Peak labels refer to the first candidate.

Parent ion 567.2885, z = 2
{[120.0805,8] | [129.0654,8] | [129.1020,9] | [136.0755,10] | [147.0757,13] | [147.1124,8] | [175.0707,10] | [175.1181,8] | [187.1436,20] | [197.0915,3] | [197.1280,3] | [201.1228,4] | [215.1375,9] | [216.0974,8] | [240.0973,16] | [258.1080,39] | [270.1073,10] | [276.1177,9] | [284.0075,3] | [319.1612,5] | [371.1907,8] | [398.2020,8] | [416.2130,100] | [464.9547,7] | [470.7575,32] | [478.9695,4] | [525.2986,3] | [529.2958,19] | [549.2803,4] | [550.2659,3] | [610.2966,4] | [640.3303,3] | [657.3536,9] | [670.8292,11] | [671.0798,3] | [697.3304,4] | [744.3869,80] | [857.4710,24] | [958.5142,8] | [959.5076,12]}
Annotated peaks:
m/z 147.11: y1 +K
m/z 319.16: y3 +GD
m/z 416.21: y4 +P
m/z 529.30: y5 +L
m/z 657.35: y6 +Q
m/z 744.39: y7 +S
m/z 857.47: y8 +L
m/z 958.51: y9 +T
m/z 175.07: b2 +SS
m/z 276.12: b3 +T
m/z 129.10: y1-H2O
m/z 398.20: y4-H2O
m/z 640.33: y6-NH3
m/z 470.76: y9-H2O²⁺
m/z 258.11: b3-H2O
m/z 371.19: b4-H2O
m/z 147.08: a2
m/z 187.14: internal TL-CO
m/z 197.13: internal TL-H2O
m/z 201.12: internal LS
m/z 215.14: internal TL
m/z 216.10: internal SQ
m/z 270.11: internal PGD
Hits:
  SSTLSQLPGDK as its M+1 isotope [high]
Mods: none; Formula: C47H81N13O19; Theoretical neutral mass: 1131.5772 Da; Bonds covered: 8 of 10; From protein: C-Jun-amino-terminal kinase-interacting protein 4 (SPAG9, O60271); Organism: Homo sapiens; Neutral mass: 1132.562 Da (M+1 peak); Order not shown by the fragments: G9-D10

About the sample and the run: Sample organism: Homo sapiens. Protease: trypsin. Fragmented using HCD.